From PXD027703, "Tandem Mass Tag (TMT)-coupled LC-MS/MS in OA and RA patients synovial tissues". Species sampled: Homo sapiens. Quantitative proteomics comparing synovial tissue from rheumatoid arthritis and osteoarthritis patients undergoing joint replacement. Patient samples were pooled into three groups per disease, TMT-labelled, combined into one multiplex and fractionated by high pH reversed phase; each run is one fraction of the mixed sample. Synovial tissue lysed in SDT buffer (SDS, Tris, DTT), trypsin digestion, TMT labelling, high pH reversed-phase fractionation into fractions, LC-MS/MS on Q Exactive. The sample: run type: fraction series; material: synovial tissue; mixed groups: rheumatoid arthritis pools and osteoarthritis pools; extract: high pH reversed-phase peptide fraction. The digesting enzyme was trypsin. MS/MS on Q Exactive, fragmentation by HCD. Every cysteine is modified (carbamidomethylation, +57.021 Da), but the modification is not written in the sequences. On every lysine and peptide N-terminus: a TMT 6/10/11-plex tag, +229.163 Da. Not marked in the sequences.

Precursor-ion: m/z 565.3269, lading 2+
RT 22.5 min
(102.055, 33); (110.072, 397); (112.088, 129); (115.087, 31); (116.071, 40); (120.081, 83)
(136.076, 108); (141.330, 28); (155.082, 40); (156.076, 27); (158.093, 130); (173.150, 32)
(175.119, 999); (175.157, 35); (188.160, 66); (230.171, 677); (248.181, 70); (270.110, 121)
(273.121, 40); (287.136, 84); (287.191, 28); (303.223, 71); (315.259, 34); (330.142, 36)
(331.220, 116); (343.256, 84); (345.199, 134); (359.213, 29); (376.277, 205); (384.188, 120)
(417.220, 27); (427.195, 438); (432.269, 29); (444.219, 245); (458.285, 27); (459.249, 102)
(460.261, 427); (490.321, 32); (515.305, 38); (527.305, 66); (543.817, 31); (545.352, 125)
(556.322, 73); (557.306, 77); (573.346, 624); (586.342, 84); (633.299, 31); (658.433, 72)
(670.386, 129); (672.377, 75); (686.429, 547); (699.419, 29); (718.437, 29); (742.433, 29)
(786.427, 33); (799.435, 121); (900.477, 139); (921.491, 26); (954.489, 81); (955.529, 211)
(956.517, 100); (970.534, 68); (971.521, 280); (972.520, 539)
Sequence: TELLPGDR
Confidence: 99%
PTMs: only the fixed ones
Molecular formula: C46[13C]4H85N12[15N]O16
Intensity explained: 61%
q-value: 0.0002
Protein match: Insulin-like growth factor-binding protein 7 (IGFBP7, Q16270)
Species: Homo sapiens
Observed mass: 1128.639 Da
Order not fixed by the main ion series: P5-D7
Fragment assignments:
m/z 102.055: immonium E
m/z 112.088: immonium R-NH3
m/z 155.082: int PG
m/z 158.093: y1-NH3
m/z 175.119: y1
m/z 230.171: whole tag
m/z 270.110: int PGD
m/z 273.121: y2-NH3
m/z 303.223: a1
m/z 330.142: y3-NH3
m/z 331.220: b1
m/z 427.195: y4-NH3
m/z 432.269: a2
m/z 444.219: y4
m/z 460.261: b2
m/z 545.352: a3
m/z 556.322: parent-H2O²⁺
m/z 557.306: y5
m/z 573.346: b3
m/z 658.433: a4
m/z 670.386: y6
m/z 686.429: b4
m/z 799.435: y7
m/z 955.529: b7